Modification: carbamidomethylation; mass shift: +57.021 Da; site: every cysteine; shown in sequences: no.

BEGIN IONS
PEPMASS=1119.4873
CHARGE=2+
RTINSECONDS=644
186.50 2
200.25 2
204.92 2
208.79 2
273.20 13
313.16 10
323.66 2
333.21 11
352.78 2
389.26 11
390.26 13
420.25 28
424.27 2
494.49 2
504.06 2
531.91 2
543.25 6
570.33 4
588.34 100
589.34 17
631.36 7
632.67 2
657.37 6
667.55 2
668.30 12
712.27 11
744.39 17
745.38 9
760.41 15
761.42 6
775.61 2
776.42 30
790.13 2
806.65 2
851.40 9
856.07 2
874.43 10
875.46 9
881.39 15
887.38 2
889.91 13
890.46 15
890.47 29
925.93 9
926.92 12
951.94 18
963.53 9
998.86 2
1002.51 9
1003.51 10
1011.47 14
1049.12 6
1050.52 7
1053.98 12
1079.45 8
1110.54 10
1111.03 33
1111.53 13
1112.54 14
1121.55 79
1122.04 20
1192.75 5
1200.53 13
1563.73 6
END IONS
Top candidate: FAVAAGNENQDACNTSPASADK (confident, 99%)
Elemental formula: C90H140N28O37S | Error: -2.4 ppm | Intensity explained: 54% | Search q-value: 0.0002 | Taxon: Saccharomyces cerevisiae | Precursor neutral mass: 2236.960 Da | Order taken from the database: F1-A4, G6-N7, P17-A18, A20-K22
Peak assignments: 588.34 = y6, 1121.55 = y11, 776.42 = y8, 890.47 = y9, 420.25 = y4, 951.94 = y19-H2O++, 589.34 = y6 isotope, 760.41 = b8, 889.91 = y17++, 333.21 = y3, 389.26 = b4, 1110.54 = p-H2O++, 874.43 = b9, 1002.51 = b10, 1050.52 = y10, 631.36 = b7, 657.37 = y7-H2O, 761.42 = b8 isotope, 1563.73 = b15, 570.33 = y6-H2O

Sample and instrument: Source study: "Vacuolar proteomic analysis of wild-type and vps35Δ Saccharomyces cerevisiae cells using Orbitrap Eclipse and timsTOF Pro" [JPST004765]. This one is from Saccharomyces cerevisiae. Experimental condition: strain: BY4741; material: isolated vacuoles; genotype: wild type; time: stationary phase. Enzyme used for proteolysis: trypsin. Expect fragment mass errors of up to 0.5 m/z.